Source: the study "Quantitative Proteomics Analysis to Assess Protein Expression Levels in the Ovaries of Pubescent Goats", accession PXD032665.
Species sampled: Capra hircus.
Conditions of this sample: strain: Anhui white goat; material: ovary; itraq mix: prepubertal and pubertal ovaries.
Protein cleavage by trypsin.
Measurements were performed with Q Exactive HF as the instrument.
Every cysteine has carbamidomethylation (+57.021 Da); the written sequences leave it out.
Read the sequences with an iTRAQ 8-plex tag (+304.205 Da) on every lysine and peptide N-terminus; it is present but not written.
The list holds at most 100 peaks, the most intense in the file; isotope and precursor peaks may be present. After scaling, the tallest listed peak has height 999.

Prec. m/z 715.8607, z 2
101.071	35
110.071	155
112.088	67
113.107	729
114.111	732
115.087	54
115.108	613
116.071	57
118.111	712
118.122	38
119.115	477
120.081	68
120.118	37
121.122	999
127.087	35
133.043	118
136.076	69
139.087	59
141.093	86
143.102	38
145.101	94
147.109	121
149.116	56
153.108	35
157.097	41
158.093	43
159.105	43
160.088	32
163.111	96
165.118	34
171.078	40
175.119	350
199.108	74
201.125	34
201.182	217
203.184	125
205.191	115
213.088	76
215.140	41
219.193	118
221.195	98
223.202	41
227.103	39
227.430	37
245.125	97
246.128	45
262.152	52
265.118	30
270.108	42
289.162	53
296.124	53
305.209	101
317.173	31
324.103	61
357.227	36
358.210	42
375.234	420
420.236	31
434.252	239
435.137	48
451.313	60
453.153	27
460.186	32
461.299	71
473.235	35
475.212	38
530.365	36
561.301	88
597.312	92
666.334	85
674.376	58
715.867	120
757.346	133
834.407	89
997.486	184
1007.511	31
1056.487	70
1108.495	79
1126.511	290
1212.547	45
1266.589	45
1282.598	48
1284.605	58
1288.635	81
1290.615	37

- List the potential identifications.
  EYCIADLSR (prob. 0.99)

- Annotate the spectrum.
  121.122 -> reporter ion, 114.111 -> reporter ion, 113.107 -> reporter ion, 118.111 -> reporter ion, 115.108 -> reporter ion, 119.115 -> reporter ion, 375.234 -> y3+, 175.119 -> y1+, 434.252 -> b1+, 997.486 -> y8+, 757.346 -> b3+, 715.867 -> prec++, 133.043 -> Imm-C(cam), 305.209 -> tag ion, 245.125 -> y2-NH3+, 597.312 -> b2+, 834.407 -> y7+, 561.301 -> y5+, 1056.487 -> b6+, 136.076 -> Imm-Y, 112.088 -> Imm-R-NH3, 674.376 -> y6+, 262.152 -> y2+, 158.093 -> y1-NH3+, 358.210 -> y3-NH3+, 118.122 -> reporter ion, 120.118 -> reporter ion, 357.227 -> y3-H2O+, 473.235 -> y4-NH3+, 460.186 -> CIAD internal

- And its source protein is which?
  FRA10A associated CGG repeat 1 (FRA10AC1, A0A452DQZ0), residues 142 to 150 (not unique: other genes encoding it, 2).